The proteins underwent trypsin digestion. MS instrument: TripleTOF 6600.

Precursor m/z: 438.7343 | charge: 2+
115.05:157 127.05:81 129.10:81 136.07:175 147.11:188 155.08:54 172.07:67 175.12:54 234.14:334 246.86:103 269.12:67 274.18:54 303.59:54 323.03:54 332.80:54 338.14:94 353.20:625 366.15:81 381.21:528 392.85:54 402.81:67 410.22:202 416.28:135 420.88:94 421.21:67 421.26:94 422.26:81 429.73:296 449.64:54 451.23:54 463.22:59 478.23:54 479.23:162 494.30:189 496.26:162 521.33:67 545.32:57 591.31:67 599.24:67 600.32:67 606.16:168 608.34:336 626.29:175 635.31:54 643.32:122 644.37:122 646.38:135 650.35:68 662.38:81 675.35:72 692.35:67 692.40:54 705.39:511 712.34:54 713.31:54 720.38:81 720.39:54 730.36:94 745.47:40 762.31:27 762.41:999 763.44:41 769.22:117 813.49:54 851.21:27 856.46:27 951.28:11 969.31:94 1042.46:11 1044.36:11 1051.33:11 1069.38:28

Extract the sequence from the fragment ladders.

The precursor is at m/z 438.7343, its charge is 2+, and its neutral mass is 875.454 Da.

Start at 19.018 (water plus a proton) and follow the y series from the C-terminus:
y1 147.11: +128.09 = K
y2 234.14: +87.03 = S
y3 381.21: +147.07 = F
y4 494.30: +113.09 = L/I
y5 608.34: +114.04 = N
y6 705.39: +97.05 = P
y7 762.41: +57.02 = G
Delta (MH+ - last y): 114.05 = tentatively N, or G + G

b series, reading in from the N-terminus, initial value a proton (1.007):
b? 115.05: +114.04 = tentatively N, or G + G
b? 172.07: +57.02 = G
b? 269.12: +97.05 = P
b? 643.32: +374.20 = a gap (residues unknown)
b? 730.36: +87.04 = S
From the last b ion to the whole peptide (MH+, less water): 128.09 = K

These singly charged ions give only part of the sequence: [114.04]GPNLFSK. Each L may be isoleucine.

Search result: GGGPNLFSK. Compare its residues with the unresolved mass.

114.04 = GG (calculated 114.043)
The whole peptide comes to 875.450 Da, against 875.454 measured.

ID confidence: high
Fragment annotation:
  115.05 b2
  129.10 y1-H2O
  147.11 y1
  155.08 internal-GP
  172.07 b3
  234.14 y2
  269.12 b4
  353.20 y6(2+)
  381.21 y3
  410.22 y8(2+)
  429.73 p-H2O(2+)
  479.23 b6-NH3
  494.30 y4
  591.31 y5-NH3
  608.34 y5
  626.29 b7-NH3
  643.32 b7
  705.39 y6
  712.34 b8-H2O
  713.31 b8-NH3
  730.36 b8
  762.41 y7